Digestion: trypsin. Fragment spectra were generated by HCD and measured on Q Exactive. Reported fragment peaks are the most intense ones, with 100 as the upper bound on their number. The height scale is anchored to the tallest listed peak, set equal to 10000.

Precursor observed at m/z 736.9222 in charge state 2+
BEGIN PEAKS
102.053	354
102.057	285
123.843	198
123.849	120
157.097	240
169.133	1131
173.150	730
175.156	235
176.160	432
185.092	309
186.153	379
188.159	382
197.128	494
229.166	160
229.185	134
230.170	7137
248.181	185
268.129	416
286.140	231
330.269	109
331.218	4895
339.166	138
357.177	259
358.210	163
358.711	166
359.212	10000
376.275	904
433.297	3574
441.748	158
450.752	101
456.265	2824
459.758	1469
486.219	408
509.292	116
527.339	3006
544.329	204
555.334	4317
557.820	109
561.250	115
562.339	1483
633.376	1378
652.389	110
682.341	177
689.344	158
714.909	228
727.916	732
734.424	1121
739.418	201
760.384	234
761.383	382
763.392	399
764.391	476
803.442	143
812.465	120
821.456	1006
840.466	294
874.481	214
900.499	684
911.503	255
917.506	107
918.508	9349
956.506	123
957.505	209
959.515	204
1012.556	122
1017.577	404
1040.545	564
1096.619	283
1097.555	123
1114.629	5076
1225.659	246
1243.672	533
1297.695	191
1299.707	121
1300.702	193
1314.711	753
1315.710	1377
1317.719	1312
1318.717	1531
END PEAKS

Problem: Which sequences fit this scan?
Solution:
* (tmt)-EPVPSTAEGK(tmt) - confident, 99%

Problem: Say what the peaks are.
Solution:
376.28  y1
433.30  y2
562.34  y3
633.38  y4
734.42  y5
821.46  y6
918.51  y7
459.76  y7^2
1017.58  y8
509.29  y8^2
1114.63  y9
557.82  y9^2
359.21  b1
456.27  b2
555.33  b3
652.39  b4
739.42  b5
840.47  b6
911.50  b7
1040.55  b8
544.33  y3-H2O
358.71  y5-H2O^2
803.44  y6-H2O
900.50  y7-H2O
450.75  y7-H2O^2
1096.62  y9-H2O
331.22  a1
527.34  a3
812.47  a6
1012.56  a8
727.92  parent-H2O^2
157.10  internal PS-CO
169.13  internal PV-CO
185.09  internal PS
197.13  internal PV
268.13  internal PST-H2O
286.14  internal PST
357.18  internal PSTA
486.22  internal PSTAE
230.17  cleaved tag

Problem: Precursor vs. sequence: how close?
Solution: We calculate m/z 736.9217, so the error is +0.7 ppm.